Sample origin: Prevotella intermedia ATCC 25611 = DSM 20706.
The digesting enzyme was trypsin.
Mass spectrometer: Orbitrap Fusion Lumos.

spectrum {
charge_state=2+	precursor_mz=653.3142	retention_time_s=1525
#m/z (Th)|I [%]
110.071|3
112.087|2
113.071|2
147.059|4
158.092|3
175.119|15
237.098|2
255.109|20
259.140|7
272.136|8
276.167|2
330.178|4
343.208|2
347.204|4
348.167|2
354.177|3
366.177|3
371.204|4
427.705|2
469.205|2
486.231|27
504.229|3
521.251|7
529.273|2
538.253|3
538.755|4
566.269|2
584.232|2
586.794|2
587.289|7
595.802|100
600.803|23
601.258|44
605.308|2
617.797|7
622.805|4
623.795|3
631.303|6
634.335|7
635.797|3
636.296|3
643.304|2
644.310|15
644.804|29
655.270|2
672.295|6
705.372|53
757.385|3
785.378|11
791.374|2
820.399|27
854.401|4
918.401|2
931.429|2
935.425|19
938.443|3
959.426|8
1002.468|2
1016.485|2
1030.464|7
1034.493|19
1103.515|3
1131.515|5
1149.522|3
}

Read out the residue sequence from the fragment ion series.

The precursor sits at m/z 653.3142 with charge 2+, so the neutral mass is 1304.614 Da.

y series (read from the C-terminus; start 19.018, water plus a proton):
y1 175.119: +156.101 = R
y2 276.167: +101.048 = T
y3 347.204: +71.037 = A
y? 521.251: +174.047 = tentatively S + S
y? 634.335: +113.084 = L/I
y? 705.372: +71.037 = A
y? 820.399: +115.027 = D
y? 935.425: +115.026 = D
y? 1034.493: +99.068 = V
What is left from the last y ion to MH+: 271.13 = maybe D + R; order not shown

The b series goes from the N-terminus, and its starting value is a proton (1.007):
b2 272.136: +271.129 = maybe D + R; order not shown
b3 371.204: +99.068 = V
b4 486.231: +115.027 = D
b5 601.258: +115.027 = D
b6 672.295: +71.037 = A
b7 785.378: +113.083 = L/I
b? 959.426: +174.048 = tentatively S + S
b? 1030.464: +71.038 = A
b? 1131.515: +101.051 = T
Subtract the last b ion from the whole peptide (MH+, less water): 156.10 = R

Combined: [271.129]VDDAL[174.048]ATR. These steps give only the mass of each gap. L = Leu or Ile.

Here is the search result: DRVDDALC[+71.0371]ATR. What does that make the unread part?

Gap 271.129 -> DR (271.128)
Gap 174.048 -> C[+71.0371] (174.046)
Its calculated mass is 1304.614 Da, and the precursor gives 1304.614.

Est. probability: 0.90
Annotation: 112.087 immonium R-NH3; 158.092 y1-NH3; 175.119 y1; 255.109 b2-NH3; 259.140 y2-NH3; 272.136 b2; 276.167 y2; 330.178 y3-NH3; 343.208 a3; 347.204 y3; 354.177 b3-NH3; 371.204 b3; 469.205 b4-NH3; 486.231 b4; 504.229 y4-NH3; 521.251 y4; 584.232 b5-NH3; 586.794 y10-H2O++; 587.289 y10-NH3++; 595.802 y10++; 601.258 b5; 634.335 y5; 644.310 parent-H2O++; 644.804 parent-NH3++; 655.270 b6-NH3; 672.295 b6; 705.372 y6; 757.385 a7; 785.378 b7; 820.399 y7; 918.401 y8-NH3; 931.429 a8; 935.425 y8; 959.426 b8; 1002.468 a9; 1016.485 y9-H2O; 1030.464 b9; 1034.493 y9; 1103.515 a10; 1131.515 b10